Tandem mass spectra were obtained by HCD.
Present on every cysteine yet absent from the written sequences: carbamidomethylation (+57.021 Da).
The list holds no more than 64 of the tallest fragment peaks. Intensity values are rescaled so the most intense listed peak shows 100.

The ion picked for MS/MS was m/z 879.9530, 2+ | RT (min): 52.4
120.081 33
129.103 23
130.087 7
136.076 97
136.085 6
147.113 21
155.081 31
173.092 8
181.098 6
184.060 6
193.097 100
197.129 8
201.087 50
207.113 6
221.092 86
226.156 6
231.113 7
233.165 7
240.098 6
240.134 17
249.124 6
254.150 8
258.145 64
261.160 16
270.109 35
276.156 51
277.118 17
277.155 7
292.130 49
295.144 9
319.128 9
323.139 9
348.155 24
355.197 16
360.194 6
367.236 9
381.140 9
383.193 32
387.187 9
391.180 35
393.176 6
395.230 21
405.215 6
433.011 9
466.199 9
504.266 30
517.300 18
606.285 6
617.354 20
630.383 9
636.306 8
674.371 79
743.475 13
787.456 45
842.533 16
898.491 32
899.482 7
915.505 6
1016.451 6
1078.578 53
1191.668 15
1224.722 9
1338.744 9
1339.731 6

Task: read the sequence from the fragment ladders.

Precursor neutral mass is 1757.891 Da (m/z 879.9530, charge state 2+).

With water plus a proton (19.018) as the starting point, the y ladder from the C-terminus reads:
y1 147.113: +128.095 = K
y2 276.156: +129.043 = E
y3 391.180: +115.024 = D
y4 504.266: +113.086 = L/I
y5 617.354: +113.088 = L/I
y6 674.371: +57.017 = G
y7 787.456: +113.085 = L/I
y8 915.505: +128.049 = Q
y9 1078.578: +163.073 = Y
y10 1191.668: +113.090 = L/I
y11 1338.744: +147.076 = F
Delta mass, final y ion to intact peptide (MH+): 420.15 = residues not identified by this step

Stepping through the b ions from the N-terminus, beginning from a proton (1.007):
b2 221.092: +220.085 = maybe G + Y; order not shown
b3 292.130: +71.038 = A

From b 292.130, y 1338.744 and the neutral mass: 129.03 = E

These singly charged ions give only part of the sequence: <gap 220.085>AEFLYQLGLLDEK. L stands for leucine or isoleucine, which have the same mass.

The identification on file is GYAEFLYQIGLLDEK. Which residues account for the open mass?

The gap of 220.085 is GY, calculated 220.085.
Its calculated mass is 1757.888 Da, and the precursor gives 1757.891.

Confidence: 0.99
Peak assignments:
120.081	F immonium
129.103	y1-H2O
130.087	y1-NH3
136.076	Y immonium
147.113	y1
173.092	AE-CO internal
193.097	a2
201.087	AE internal
221.092	b2
233.165	FL-CO internal
249.124	EF-CO internal
258.145	y2-H2O
261.160	FL internal
276.156	y2
277.118	EF internal
277.155	LY internal
292.130	b3
348.155	AEF internal
391.180	y3
405.215	LYQ internal
504.266	y4
617.354	y5
674.371	y6
787.456	y7
898.491	y8-NH3
915.505	y8
1078.578	y9
1191.668	y10
1338.744	y11